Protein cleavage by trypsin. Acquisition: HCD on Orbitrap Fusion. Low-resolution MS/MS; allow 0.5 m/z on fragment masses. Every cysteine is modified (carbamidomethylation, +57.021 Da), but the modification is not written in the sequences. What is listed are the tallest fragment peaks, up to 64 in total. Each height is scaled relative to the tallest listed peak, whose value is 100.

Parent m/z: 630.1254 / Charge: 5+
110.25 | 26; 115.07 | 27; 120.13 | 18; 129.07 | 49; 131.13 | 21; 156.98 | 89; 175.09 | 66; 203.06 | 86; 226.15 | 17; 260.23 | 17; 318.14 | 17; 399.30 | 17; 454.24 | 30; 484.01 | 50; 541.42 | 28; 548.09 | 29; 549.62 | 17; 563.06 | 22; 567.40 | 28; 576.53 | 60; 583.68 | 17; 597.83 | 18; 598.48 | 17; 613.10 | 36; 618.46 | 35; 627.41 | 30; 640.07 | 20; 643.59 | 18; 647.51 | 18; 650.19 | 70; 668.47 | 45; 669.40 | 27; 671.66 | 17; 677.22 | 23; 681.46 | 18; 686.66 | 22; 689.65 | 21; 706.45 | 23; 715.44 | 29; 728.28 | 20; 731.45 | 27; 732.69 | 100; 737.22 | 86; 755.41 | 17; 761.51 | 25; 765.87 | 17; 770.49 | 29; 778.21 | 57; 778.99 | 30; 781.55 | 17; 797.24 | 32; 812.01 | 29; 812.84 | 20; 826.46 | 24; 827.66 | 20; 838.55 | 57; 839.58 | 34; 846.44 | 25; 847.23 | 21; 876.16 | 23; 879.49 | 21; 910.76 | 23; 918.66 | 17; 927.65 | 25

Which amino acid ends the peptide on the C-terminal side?
That is lysine (K).

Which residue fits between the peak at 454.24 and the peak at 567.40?
For a gap of 113.16, the match is leucine or isoleucine (L/I), with residue mass 113.08.

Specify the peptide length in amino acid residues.
Peptide length = 29 residues.

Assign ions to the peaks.
immonium H at 110.25; immonium F at 120.13; y1-H2O at 129.07; a2 at 175.09; b2 at 203.06; y2 at 260.23; y4 at 454.24; y9^2+ at 484.01; y10^2+ at 541.42; y5 at 567.40; y6 at 668.47; b13^2+ at 728.28; y14^2+ at 732.69; b14^2+ or y21^3+ at 778.21; y7 at 781.55; y15^2+ at 797.24; y8 at 838.55; y8 isotope at 839.58; y16^2+ at 846.44; y17^2+ at 910.76; b17^2+ at 927.65

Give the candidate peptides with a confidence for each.
SDSDATHTPMFHQVEGLVIDKGITLGHLK
P(correct): 99%

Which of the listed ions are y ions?
y2, y4, y5, y6, y7, y8, y9, y10, y14, y15, y16 and y17.

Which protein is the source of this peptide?
Phenylalanine--tRNA ligase alpha subunit (pheS, A0A147IWV3, Sphingomonas sanguinis), residues 207 to 235.

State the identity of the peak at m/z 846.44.
Assignment for m/z 846.44: y16^2+, i.e. the last 16 residues (VEGLVIDKGITLGHLK), charge 2+.